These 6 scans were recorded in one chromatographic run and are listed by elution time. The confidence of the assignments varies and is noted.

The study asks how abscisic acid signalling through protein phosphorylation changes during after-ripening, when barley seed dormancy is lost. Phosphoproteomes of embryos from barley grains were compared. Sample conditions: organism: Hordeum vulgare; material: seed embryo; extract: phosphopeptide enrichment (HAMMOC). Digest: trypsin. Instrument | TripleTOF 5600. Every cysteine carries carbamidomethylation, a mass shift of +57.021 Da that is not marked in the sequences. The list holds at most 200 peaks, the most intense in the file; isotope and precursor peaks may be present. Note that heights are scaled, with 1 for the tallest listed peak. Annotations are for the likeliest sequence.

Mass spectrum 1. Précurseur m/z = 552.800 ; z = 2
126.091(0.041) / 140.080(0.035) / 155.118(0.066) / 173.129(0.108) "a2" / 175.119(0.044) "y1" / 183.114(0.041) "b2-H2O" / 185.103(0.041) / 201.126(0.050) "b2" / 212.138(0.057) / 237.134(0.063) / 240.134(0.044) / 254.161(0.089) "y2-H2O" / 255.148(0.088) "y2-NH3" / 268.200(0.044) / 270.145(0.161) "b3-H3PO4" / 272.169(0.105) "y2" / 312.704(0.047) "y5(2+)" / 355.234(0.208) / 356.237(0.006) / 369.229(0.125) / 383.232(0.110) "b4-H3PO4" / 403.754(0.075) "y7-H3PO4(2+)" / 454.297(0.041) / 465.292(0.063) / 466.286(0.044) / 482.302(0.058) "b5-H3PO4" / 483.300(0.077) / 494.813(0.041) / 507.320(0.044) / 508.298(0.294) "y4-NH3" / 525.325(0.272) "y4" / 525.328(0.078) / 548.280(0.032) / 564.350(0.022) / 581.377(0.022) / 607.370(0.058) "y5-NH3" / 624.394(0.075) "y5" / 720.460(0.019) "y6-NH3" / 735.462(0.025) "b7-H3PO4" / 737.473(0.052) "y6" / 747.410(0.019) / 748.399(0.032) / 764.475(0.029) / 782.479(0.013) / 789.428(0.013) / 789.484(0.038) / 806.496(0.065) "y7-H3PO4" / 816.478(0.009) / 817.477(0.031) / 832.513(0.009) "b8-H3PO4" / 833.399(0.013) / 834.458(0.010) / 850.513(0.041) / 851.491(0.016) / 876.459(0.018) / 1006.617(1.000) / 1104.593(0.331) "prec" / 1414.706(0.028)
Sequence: SLS(ph)LVPRPR (prob. 0.99)
Mods: phosphorylation on S3; Bond coverage: 6 of 8; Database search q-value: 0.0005; Residues whose order the peaks leave open: S1-L2, P6-R7

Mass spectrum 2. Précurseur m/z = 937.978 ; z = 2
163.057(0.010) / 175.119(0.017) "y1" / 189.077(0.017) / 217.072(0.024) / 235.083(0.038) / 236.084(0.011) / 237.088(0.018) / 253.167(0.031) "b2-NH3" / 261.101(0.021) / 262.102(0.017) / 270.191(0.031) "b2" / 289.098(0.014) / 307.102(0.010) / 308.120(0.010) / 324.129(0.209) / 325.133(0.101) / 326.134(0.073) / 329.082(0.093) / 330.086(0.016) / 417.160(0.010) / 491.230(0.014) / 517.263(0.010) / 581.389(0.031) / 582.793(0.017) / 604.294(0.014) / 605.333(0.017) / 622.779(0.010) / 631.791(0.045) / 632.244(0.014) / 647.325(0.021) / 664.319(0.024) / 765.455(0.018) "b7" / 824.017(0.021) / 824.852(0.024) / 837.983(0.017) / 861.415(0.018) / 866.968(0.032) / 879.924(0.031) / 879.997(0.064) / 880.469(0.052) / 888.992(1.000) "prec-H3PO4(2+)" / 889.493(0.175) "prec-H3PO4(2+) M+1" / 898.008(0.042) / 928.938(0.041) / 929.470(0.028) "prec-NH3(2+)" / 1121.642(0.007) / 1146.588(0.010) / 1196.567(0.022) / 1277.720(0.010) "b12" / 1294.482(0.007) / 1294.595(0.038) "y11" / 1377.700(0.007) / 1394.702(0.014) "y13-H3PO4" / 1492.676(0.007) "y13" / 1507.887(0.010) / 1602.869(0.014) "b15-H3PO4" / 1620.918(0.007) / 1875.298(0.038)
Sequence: LRLPTPSPSLSQQQS(ph)R (prob. 0.75); else LRLPTPSPS(ph)LSQQQSR (prob. 0.05); else LRLPTPSPSLS(ph)QQQSR (prob. 0.05)
The peaks do not settle the modification site.

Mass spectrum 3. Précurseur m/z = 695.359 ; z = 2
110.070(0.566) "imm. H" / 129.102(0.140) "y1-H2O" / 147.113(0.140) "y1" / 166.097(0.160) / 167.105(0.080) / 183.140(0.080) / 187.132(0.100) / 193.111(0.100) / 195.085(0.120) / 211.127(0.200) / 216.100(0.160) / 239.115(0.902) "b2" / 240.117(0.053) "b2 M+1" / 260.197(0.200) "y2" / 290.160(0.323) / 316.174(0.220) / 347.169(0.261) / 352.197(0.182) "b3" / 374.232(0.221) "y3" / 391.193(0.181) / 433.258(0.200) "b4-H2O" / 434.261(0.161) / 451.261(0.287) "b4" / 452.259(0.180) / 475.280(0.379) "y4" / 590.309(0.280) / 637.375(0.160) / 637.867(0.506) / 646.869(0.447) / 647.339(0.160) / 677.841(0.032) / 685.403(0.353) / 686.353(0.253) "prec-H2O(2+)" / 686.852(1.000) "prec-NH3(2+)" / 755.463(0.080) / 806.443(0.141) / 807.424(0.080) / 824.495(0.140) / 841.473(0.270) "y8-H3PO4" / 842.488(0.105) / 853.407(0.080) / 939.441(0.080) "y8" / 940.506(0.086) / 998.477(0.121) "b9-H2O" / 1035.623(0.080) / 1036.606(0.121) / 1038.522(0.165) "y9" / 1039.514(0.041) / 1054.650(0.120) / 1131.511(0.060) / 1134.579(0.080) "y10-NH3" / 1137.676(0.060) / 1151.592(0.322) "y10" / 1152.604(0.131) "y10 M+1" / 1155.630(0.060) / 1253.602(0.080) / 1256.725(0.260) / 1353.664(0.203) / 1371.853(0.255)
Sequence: HTLVSS(ph)PLTNLK (prob. 0.70); else HTLVS(ph)SPLTNLK (prob. 0.30)
The peaks do not settle the modification site.

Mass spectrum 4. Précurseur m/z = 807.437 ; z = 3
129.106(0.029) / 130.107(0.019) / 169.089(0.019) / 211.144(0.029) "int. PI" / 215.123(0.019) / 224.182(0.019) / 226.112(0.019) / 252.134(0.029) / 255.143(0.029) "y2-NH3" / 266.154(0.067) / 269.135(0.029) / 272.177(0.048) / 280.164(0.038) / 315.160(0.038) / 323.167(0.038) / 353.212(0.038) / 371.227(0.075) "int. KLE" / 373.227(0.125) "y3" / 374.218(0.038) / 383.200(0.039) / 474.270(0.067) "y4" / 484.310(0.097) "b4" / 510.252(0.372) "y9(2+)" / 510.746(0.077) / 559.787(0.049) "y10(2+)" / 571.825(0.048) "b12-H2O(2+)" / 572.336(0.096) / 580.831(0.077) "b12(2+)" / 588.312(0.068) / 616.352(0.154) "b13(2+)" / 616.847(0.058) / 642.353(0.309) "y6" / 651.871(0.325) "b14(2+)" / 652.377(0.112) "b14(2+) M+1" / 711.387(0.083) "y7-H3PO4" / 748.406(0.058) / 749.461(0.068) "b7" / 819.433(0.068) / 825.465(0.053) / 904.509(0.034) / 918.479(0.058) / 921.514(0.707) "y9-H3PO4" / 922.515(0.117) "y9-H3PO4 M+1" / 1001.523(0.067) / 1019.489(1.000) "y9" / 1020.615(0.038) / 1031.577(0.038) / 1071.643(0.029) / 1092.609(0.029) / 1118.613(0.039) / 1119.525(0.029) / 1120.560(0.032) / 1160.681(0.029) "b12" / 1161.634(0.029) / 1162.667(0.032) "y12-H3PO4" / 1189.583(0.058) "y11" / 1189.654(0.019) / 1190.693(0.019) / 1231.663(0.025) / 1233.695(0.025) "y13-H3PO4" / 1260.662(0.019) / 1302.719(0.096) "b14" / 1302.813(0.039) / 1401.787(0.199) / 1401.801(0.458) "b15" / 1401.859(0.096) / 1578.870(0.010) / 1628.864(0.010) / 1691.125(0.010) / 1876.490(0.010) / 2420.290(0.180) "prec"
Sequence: LKLEPPAPAATAAAVPIS(ph)PATTPR (prob. 0.85)
Mods: phosphorylation on S18; Bond coverage: 9 of 23; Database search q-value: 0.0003; Residues whose order the peaks leave open: L1-E4, P5-A7, P8-A12, P16-S18, P19-A20, T22-R24

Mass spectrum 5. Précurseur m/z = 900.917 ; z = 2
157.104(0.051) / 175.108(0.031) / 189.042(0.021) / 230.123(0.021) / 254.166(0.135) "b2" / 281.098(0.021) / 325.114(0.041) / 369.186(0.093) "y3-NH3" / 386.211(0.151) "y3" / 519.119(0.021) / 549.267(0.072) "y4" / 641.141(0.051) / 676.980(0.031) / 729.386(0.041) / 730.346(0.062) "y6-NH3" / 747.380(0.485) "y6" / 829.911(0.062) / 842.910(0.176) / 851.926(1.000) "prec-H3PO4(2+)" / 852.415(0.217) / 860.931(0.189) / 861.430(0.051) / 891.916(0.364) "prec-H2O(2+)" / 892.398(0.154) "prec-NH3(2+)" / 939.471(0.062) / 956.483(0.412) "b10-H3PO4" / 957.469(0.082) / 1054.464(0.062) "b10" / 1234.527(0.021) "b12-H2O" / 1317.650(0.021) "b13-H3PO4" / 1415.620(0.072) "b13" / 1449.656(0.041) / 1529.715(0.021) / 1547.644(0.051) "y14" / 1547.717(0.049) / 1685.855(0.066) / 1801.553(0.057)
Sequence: RPTTTTGSAT(ph)PTYPNR (prob. 0.50); else RPTTTTGS(ph)ATPTYPNR (prob. 0.15); else RPTTT(ph)TGSATPTYPNR (prob. 0.05); else RPTTTT(ph)GSATPTYPNR (prob. 0.05)
The peaks do not settle the modification site.

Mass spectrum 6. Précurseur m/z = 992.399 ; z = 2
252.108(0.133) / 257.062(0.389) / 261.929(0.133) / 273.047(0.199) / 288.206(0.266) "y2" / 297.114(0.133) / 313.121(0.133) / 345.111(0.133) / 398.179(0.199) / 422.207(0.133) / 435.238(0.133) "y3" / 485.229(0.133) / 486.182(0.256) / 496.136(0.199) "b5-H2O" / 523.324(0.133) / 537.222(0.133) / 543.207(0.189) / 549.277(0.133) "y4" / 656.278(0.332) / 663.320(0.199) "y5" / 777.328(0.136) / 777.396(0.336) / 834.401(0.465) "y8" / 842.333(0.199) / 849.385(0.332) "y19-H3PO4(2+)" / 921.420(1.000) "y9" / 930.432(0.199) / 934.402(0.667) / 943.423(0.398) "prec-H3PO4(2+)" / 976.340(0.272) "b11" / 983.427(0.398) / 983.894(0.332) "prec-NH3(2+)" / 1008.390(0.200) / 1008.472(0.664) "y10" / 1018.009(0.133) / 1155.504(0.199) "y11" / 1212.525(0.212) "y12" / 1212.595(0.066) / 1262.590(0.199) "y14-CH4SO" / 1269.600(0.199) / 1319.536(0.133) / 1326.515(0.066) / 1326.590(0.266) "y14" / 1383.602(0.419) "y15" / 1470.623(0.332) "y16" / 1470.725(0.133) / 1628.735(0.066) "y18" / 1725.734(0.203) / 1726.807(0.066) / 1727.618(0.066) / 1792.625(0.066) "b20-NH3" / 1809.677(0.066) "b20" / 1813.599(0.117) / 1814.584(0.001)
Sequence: TSS(ph)SASGGGGFSSGGGNNM(ox)LR (prob. 0.30); else TS(ph)SSASGGGGFSSGGGNNM(ox)LR (prob. 0.30); else TSSS(ph)ASGGGGFSSGGGNNM(ox)LR (prob. 0.20); else T(ph)SSSASGGGGFSSGGGNNM(ox)LR (prob. 0.15)
The peaks do not settle the modification site.